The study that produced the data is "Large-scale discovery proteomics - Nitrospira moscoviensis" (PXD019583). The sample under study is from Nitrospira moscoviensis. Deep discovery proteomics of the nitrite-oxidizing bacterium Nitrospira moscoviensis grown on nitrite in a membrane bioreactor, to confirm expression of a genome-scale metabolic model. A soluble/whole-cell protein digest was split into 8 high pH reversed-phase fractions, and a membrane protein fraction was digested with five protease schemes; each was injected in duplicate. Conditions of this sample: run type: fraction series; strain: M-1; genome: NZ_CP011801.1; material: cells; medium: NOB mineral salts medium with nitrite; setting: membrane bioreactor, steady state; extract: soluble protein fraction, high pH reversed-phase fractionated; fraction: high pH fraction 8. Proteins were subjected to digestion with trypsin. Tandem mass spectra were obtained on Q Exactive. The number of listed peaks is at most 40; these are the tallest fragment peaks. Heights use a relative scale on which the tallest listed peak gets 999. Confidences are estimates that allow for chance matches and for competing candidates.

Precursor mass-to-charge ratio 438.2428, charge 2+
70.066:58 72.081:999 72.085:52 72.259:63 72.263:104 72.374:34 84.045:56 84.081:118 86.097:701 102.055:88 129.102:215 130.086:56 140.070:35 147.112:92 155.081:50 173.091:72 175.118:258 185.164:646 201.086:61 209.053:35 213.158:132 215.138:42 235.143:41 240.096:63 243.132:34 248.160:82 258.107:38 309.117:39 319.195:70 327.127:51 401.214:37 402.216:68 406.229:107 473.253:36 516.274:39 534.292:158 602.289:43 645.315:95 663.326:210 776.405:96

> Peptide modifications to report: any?
No, none.

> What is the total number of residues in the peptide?
Peptide length = 8 residues.

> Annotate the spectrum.
72.08,V immonium
84.05,E-H2O immonium
84.08,K-NH3 immonium
86.10,L/I immonium
102.06,E immonium
129.10,y1-H2O
130.09,y1-NH3
147.11,y1
155.08,int AT-H2O
173.09,int AT
185.16,a2
213.16,b2
215.14,int LE-CO
240.10,int EQ-H2O
243.13,int LE
248.16,y2
258.11,int EQ
319.20,y3
406.23,y4
516.27,y5-H2O
534.29,y5
645.32,y6-H2O
663.33,y6
776.41,y7

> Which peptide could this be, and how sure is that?
* VLEQSATK - 0.99